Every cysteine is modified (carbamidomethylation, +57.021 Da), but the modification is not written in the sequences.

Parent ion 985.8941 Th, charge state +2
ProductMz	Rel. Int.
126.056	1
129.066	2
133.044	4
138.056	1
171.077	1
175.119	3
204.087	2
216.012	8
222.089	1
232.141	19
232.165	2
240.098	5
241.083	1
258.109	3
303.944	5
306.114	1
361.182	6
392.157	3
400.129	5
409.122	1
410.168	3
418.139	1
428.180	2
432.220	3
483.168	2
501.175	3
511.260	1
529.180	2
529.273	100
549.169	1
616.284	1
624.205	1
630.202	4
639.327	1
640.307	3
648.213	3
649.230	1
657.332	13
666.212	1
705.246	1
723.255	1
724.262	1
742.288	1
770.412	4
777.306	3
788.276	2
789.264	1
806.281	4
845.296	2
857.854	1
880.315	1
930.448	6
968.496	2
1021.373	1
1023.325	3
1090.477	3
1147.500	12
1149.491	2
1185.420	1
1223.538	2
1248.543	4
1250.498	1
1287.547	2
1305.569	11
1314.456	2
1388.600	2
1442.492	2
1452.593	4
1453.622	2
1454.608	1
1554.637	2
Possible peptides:
1. EQCTM[Oxidation]GTGCCLQPAEGR (very strong)
Modifications: oxidation on M5; Explained intensity: 75%; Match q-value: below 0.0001; Protein: Tenascin (Tnc, Q80YX1); Organism: Mus musculus; Measured neutral mass: 1969.774 Da; Residues the ladder does not order: E1-Q2
Peak annotations: y1 = 175.119, y2 = 232.141, y3 = 361.182, y4 = 432.220, y5 = 529.273, y6 = 657.332, y7 = 770.412, y8 = 930.448, y9 = 1090.477, y10 = 1147.500, y11 = 1248.543, y12 = 1305.569, y13 = 1452.593, b2 = 258.109, b3 = 418.139, b11 = 1314.456, y5-H2O = 511.260, y6-H2O = 639.327, y6-NH3 = 640.307, y12-H2O = 1287.547, y13-CH4SO = 1388.600, b2-H2O = 240.098, b2-NH3 = 241.083, b3-H2O = 400.129, b4-H2O = 501.175, b5-H2O = 648.213, b7-H2O = 806.281, b9-H2O = 1023.325, int TM[Oxidation]G = 306.114, int CTM[Oxidation] = 409.122, imm C(cam) = 133.044

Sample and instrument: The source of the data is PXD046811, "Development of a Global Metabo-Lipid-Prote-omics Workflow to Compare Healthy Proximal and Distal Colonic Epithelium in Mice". The sample derives from Mus musculus. Sample conditions: genotype: wild type; health: healthy. Enzyme: trypsin. MS/MS on Q Exactive HF-X, fragmentation by HCD.